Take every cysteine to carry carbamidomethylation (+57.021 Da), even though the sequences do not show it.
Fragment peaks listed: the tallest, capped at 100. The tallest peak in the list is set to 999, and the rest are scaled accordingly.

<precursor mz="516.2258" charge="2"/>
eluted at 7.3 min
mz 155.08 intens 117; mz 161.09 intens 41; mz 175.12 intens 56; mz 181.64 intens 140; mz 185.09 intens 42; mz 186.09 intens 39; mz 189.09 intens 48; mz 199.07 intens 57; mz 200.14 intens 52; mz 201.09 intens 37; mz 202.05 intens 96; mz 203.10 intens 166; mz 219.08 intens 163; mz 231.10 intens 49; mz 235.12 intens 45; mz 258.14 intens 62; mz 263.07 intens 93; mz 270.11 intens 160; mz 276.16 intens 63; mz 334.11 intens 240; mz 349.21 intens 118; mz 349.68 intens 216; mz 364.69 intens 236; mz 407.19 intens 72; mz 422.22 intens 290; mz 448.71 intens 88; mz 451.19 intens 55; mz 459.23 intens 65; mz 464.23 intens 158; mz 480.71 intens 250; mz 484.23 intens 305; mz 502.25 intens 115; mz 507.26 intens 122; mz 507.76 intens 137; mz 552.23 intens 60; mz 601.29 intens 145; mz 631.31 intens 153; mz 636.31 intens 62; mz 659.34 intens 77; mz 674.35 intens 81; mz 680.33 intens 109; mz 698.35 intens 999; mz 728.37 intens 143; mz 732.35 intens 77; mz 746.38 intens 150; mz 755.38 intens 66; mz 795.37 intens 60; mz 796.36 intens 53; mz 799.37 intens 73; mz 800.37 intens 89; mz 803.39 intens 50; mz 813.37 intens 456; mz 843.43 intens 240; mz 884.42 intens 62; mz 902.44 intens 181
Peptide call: AM(+15.99)DPHDTTK
Certainty: high
Modifications: oxidation on M2 | Molecular formula: C41H66N12O17S | Bond coverage: 6 of 8 | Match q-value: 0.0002 | Source protein: NADH-cytochrome b5 reductase 1 (CBR1, P38626) | Organism: Saccharomyces cerevisiae | Termini: one end was not made by the enzyme
Fragment annotation:
155.08	b(2)-CH4SO
185.09	internal TT-H2O
203.10	internal TT
219.08	b(2)
235.12	internal PH
263.07	internal M(+15.99)D
270.11	b(3)-CH4SO
334.11	b(3)
349.21	y(3)
349.68	y(6)++
407.19	y(7)++
448.71	y(8)-CH4SO++
451.19	internal PHDT
464.23	y(4)
480.71	y(8)++
484.23	p-CH4SO++
601.29	y(5)
680.33	y(6)-H2O
698.35	y(6)
813.37	y(7)

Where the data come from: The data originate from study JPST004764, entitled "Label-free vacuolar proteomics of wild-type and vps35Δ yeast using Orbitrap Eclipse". organism=Saccharomyces cerevisiae. Sample details: strain: BY4741; material: isolated vacuoles; genotype: vps35 deletion; time: stationary phase. For digestion, trypsin was used. Acquisition details: instrument Orbitrap Eclipse, fragmentation HCD.